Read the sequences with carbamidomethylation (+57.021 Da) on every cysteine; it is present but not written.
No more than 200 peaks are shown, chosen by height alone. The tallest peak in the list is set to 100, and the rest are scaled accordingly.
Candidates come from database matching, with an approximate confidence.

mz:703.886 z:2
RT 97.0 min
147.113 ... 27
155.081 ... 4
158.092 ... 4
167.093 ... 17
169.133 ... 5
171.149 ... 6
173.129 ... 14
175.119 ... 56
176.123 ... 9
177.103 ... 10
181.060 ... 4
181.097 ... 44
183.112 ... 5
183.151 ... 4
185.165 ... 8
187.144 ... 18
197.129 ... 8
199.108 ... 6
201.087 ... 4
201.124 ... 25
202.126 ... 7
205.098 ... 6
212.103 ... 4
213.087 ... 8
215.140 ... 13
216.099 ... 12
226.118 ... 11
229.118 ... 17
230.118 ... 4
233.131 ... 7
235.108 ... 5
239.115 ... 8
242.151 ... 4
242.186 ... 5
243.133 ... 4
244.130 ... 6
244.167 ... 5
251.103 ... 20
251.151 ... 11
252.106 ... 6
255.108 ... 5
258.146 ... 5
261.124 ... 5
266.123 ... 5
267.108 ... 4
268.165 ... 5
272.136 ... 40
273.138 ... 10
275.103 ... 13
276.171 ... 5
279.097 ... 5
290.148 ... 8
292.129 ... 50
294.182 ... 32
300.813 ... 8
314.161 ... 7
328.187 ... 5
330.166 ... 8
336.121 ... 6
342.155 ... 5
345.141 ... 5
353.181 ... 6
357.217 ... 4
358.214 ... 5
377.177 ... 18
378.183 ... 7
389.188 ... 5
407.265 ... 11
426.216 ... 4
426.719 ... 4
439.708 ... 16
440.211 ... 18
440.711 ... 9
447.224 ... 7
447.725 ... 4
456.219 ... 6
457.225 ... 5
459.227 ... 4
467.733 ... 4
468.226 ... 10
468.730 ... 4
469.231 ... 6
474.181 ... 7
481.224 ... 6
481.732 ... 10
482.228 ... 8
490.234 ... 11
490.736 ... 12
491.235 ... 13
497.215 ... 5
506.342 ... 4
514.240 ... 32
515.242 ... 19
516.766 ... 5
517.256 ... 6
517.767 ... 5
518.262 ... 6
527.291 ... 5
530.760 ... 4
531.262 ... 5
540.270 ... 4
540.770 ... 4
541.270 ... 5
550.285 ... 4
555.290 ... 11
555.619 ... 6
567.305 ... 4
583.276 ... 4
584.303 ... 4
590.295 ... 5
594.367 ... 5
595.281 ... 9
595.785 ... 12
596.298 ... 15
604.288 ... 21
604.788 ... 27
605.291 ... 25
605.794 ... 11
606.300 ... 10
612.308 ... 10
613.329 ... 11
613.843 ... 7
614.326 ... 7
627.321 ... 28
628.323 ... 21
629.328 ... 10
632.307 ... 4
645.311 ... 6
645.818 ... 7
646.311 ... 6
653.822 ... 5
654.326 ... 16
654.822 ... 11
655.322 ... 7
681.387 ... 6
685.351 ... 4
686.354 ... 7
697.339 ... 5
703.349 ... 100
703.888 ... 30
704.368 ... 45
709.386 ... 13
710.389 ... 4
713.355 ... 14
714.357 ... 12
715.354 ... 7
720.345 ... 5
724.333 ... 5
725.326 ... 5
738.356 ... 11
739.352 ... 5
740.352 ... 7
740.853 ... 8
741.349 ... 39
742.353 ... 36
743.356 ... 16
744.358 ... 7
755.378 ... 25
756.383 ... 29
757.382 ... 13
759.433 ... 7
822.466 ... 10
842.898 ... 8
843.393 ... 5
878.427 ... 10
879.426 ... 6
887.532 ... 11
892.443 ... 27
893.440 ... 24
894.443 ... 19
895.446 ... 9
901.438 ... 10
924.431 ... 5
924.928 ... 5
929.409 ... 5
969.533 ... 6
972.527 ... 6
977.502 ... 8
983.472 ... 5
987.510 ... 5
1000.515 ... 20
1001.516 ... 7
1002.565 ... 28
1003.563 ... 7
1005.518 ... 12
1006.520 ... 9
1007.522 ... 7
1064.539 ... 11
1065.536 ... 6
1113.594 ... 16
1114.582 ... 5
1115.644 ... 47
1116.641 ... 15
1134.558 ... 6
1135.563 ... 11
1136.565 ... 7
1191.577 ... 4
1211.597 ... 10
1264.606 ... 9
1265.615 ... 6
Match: YQLDKD[Dehydrated]GVVLFK
Confidence: probable
Other candidates: none in contention
Modifications: dehydration on D6 | Molecular formula: C67H103N15O18 | Bonds covered: 8 of 11 | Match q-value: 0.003 | Organism: Rattus norvegicus | Residues the ladder does not order: Y1-Q2, D6-V8
Matched peaks: 147.113 y_1, 275.103 b_2-NH3, 276.171 y_2-H2O, 292.129 b_2, 294.182 y_2, 353.181 int D[Dehydrated]GVV, 407.265 y_3, 613.843 y_11-NH3++, 703.888 precursor++, 759.433 y_7, 887.532 y_8, 901.438 b_8, 983.472 b_9-NH3, 1000.515 b_9, 1001.516 b_9 13C, 1002.565 y_9, 1003.563 y_9 13C, 1113.594 b_10, 1115.644 y_10, 1116.641 y_10 13C

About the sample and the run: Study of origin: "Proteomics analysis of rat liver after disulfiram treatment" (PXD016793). The origin of the sample is Rattus norvegicus. The sample: strain: Sprague-Dawley; material: liver; treatment: none (standard diet alone); dose: 0 mg/kg body weight; medium: standard diet; time: 12 weeks. Peptides were generated by digestion with trypsin. Data were collected with HCD fragmentation on Q Exactive.